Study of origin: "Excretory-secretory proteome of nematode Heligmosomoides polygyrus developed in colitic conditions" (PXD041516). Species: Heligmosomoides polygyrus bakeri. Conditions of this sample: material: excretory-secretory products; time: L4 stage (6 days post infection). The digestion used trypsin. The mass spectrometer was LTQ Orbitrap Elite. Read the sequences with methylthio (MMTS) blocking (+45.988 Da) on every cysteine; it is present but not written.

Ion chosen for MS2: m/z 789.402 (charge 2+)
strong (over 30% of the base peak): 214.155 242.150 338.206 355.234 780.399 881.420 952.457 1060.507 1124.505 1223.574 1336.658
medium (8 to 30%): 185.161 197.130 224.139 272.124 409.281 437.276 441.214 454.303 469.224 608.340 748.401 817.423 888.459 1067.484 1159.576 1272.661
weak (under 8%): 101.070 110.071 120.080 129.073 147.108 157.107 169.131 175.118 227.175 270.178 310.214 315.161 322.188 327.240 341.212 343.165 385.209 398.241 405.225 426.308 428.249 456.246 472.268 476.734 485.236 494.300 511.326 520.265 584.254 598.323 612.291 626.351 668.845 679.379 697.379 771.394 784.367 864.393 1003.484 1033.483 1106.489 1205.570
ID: QILVGDAPSLDM[Oxidation]FR
Confidence: confident, 99%
PTMs: oxidation on M12; Chemical formula: C69H112N18O22S; Share of listed intensity explained: 89%; Backbone bonds with an ion: 11 of 13; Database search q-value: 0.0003; Order not fixed by the main ion series: Q1-I2, S9-L10
Fragment annotation: [(101.070, "a1"), (120.080, "immonium F"), (157.107, "y1-H2O"), (175.118, "y1"), (214.155, "a2"), (224.139, "b2-H2O"), (227.175, "internal-IL"), (242.150, "b2"), (272.124, "internal-VGD"), (322.188, "y2"), (327.240, "a3"), (338.206, "b3-NH3"), (355.234, "b3"), (385.209, "internal-LVGD"), (405.225, "y3-CH4SO"), (426.308, "a4"), (437.276, "b4-NH3"), (441.214, "y7^2+"), (454.303, "b4"), (469.224, "y3"), (476.734, "y8^2+"), (494.300, "b5-NH3"), (511.326, "b5"), (584.254, "y4"), (608.340, "b6-H2O"), (612.291, "y11^2+"), (626.351, "b6"), (679.379, "b7-H2O"), (780.399, "prec-H2O^2+"), (784.367, "y6"), (817.423, "y7-CH4SO"), (864.393, "y7-NH3"), (881.420, "y7"), (888.459, "y8-CH4SO"), (952.457, "y8"), (1003.484, "y9-CH4SO"), (1060.507, "y10-CH4SO"), (1067.484, "y9"), (1106.489, "y10-H2O"), (1124.505, "y10"), (1159.576, "y11-CH4SO"), (1205.570, "y11-H2O"), (1223.574, "y11"), (1272.661, "y12-CH4SO"), (1336.658, "y12")]